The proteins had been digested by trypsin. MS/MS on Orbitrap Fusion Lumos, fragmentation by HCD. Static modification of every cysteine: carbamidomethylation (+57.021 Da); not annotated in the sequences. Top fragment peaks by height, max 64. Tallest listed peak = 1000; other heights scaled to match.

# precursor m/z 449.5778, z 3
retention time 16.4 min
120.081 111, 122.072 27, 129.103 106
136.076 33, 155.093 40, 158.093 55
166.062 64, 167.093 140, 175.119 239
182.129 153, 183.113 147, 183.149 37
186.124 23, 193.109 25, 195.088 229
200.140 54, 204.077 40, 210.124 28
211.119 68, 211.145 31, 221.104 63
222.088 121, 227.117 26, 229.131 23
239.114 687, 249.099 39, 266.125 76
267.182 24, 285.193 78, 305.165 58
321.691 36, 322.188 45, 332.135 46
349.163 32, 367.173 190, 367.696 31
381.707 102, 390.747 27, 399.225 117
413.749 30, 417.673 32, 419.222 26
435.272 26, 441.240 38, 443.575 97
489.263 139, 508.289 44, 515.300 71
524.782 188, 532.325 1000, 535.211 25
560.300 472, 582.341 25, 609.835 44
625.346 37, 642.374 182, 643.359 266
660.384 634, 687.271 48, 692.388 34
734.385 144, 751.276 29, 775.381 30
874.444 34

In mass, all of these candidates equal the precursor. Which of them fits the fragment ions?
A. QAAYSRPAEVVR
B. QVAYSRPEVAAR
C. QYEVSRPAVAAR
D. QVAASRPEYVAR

D

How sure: confident
Peaks accounted for: 175.12 -> y1 +R, 508.29 -> y4 +YVA, 734.39 -> y6 +PE, 367.70 -> y6²⁺, 489.26 -> y8²⁺ +SR, 524.78 -> y9²⁺ +A, 560.30 -> y10²⁺ +A, 609.84 -> y11²⁺ +V, 158.09 -> y1-NH3, 229.13 -> y2-NH3, 210.12 -> b2-H2O, 692.39 -> b7-H2O, 200.14 -> a2, 443.58 -> precursor-H2O³⁺, 136.08 -> immonium Y